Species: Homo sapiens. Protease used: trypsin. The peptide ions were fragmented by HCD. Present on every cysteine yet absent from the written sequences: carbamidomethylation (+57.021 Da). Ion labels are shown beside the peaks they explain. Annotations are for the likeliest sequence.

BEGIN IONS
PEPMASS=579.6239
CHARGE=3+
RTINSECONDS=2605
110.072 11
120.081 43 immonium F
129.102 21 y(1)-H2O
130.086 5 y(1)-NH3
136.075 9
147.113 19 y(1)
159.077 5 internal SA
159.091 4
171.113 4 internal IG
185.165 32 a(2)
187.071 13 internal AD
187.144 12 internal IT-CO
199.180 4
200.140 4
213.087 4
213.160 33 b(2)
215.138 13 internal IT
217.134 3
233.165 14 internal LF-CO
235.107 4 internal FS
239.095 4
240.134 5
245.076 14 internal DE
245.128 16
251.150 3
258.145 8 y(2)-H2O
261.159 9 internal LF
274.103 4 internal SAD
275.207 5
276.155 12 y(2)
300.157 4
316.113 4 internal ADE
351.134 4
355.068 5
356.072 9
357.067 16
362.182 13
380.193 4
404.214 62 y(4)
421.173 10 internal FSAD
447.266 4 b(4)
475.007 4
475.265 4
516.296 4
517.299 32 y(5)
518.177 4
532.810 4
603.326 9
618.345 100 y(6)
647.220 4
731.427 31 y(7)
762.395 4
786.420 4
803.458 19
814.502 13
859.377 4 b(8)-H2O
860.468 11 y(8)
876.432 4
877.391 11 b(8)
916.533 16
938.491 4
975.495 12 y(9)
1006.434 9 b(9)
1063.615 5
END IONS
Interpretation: VLFSADEDEITIGAEK
P(correct): 99%
Modified residues: none
Elemental formula: C76H121N17O29
Protein match: Zeta-sarcoglycan (SGCZ, Q96LD1)
Taxon: Homo sapiens
Measured neutral mass: 1735.850 Da
Order taken from the database: V1-L2, F3-S4, A5-E7, G13-A14